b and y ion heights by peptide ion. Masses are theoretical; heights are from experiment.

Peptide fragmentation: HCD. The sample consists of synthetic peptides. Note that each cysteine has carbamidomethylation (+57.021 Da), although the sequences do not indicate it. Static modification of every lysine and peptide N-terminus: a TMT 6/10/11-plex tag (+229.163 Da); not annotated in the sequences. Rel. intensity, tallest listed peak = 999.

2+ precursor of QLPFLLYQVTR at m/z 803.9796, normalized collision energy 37
175.119 ... 170 (y1)
276.167 ... 40 (y2)
358.229 ... 999 (b1)
375.235 ... 30 (y3)
471.313 ... 569 (b2)
503.294 ... 40 (y4)
568.366 ... 20 (b3)
666.357 ... 60 (y5)
715.434 ... 160 (b4)
779.441 ... 60 (y6)
828.518 ... 230 (b5)
892.525 ... 60 (y7)
941.602 ... 180 (b6)
1039.594 ... 40 (y8)
1104.666 ... 60 (b7)
1136.646 ... 659 (y9)
1232.724 ... 40 (b8)
1249.730 ... 210 (y10)
1331.792 ... 10 (b9)

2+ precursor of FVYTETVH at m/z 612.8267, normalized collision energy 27
156.077 ... 999 (y1)
255.145 ... 130 (y2)
356.193 ... 60 (y3)
377.239 ... 30 (b1)
476.307 ... 40 (b2)
586.283 ... 10 (y5)
639.370 ... 50 (b3)
740.418 ... 50 (b4)
749.346 ... 10 (y6)
848.415 ... 10 (y7)
869.461 ... 130 (b5)
970.508 ... 270 (b6)
1069.577 ... 330 (b7)

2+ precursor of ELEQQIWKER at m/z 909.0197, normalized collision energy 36
175.119 ... 743 (y1)
304.162 ... 154 (y2)
359.213 ... 999 (b1)
472.297 ... 410 (b2)
601.339 ... 666 (b3)
608.854 ... 154 (y7²⁺)
661.419 ... 128 (y3)
729.398 ... 359 (b4)
729.917 ... 282 (y9²⁺)
757.443 ... 154 (b8²⁺)
821.964 ... 359 (b9²⁺)
847.499 ... 461 (y4)
857.457 ... 589 (b5)
960.583 ... 307 (y5)
970.541 ... 307 (b6)
1088.641 ... 230 (y6)
1156.620 ... 205 (b7)
1216.700 ... 512 (y7)
1345.743 ... 359 (y8)
1458.827 ... 461 (y9)
1513.878 ... 102 (b8)